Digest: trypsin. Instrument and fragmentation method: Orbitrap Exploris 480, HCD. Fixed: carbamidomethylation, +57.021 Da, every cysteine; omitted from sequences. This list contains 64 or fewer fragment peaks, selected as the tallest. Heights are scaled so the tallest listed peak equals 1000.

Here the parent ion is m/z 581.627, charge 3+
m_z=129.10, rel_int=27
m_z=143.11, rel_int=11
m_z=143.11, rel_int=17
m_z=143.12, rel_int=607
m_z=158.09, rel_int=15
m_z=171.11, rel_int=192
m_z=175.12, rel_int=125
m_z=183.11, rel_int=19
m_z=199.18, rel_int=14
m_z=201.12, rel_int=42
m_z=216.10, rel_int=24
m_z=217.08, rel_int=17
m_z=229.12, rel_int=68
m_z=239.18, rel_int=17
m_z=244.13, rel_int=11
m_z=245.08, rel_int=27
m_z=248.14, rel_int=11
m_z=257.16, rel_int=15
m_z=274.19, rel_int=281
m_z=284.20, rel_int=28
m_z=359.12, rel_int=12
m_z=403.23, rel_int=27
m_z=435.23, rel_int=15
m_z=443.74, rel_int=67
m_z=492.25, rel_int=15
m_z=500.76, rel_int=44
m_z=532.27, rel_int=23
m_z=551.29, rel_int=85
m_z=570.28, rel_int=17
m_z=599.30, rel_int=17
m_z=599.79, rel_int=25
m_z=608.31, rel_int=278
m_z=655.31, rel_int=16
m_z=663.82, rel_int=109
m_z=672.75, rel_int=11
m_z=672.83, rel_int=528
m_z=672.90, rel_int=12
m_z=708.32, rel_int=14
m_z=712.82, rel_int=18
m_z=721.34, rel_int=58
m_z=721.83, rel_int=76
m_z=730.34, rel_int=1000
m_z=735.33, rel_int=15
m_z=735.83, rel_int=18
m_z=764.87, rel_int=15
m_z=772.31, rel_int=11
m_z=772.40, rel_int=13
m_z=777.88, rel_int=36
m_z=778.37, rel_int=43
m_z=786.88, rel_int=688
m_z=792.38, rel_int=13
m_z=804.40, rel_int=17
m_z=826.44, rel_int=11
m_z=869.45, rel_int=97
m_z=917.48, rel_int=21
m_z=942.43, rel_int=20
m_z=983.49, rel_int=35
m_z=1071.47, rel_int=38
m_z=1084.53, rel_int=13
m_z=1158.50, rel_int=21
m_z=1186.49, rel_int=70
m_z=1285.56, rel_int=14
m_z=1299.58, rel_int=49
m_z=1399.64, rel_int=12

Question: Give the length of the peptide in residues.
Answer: Residues: 15.

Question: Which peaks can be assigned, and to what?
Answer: 175.12 y1; 274.19 y2; 403.23 y3; 532.27 y4; 443.74 y7(2+); 500.76 y8(2+); 551.29 y9(2+); 608.31 y10(2+); 672.83 y11(2+); 730.34 y12(2+); 786.88 y13(2+); 171.11 b2; 284.20 b3; 158.09 y1-NH3; 257.16 y2-NH3; 772.40 y6-NH3; 869.45 y7-NH3; 435.23 y7-NH3(2+); 983.49 y8-NH3; 492.25 y8-NH3(2+); 1084.53 y9-NH3; 599.30 y10-H2O(2+); 599.79 y10-NH3(2+); 663.82 y11-H2O(2+); 721.34 y12-H2O(2+); 721.83 y12-NH3(2+); 777.88 y13-H2O(2+); 778.37 y13-NH3(2+); 143.12 a2; 201.12 internal-LD-CO; 216.10 internal-NT; 217.08 internal-DE-CO; 229.12 internal-LD; 245.08 internal-DE; 359.12 internal-DEN

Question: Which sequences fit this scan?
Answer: GLLDENTNPTREEVR (prob. 99%)

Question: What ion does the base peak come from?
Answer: Ion y12(2+) is the peak at m/z 730.34: the last 12 residues (DENTNPTREEVR), charge 2+.